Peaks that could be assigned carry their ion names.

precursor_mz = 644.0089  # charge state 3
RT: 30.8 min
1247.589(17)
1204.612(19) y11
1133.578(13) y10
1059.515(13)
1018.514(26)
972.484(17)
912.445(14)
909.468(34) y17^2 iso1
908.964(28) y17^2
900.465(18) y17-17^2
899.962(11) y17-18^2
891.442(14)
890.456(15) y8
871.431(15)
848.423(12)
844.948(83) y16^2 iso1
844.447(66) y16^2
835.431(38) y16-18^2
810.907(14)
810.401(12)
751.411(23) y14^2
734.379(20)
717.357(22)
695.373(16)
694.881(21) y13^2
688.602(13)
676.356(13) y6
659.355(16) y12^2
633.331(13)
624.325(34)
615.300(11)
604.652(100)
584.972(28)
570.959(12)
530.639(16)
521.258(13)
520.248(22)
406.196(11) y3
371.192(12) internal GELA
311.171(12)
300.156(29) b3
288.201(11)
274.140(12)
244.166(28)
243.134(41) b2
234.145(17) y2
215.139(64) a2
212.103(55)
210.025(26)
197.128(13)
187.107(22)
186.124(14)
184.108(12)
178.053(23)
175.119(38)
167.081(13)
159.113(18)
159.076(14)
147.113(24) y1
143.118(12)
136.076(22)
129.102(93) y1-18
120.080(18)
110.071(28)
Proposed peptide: LEGELALADKDVAAKD(cam)SK - probable, 85%; else another sequence or form - unlikely, 15%
Formula: C82H140N22O31; Calculated mass: 1929.0055 Da; Precursor mass error: -0.3 ppm; Intensity explained: 44%; Backbone bonds with an ion: 13 of 17; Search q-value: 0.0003; Precursor neutral mass: 1929.005 Da

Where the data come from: The sample originates from Mus musculus. The sample: material: keratinocytes; genotype: Cre-inducible TurboID-MAP3K1 transgenic. Digestion of the proteins employed trypsin. For these measurements the instrument was Orbitrap Eclipse and fragmentation was done by HCD.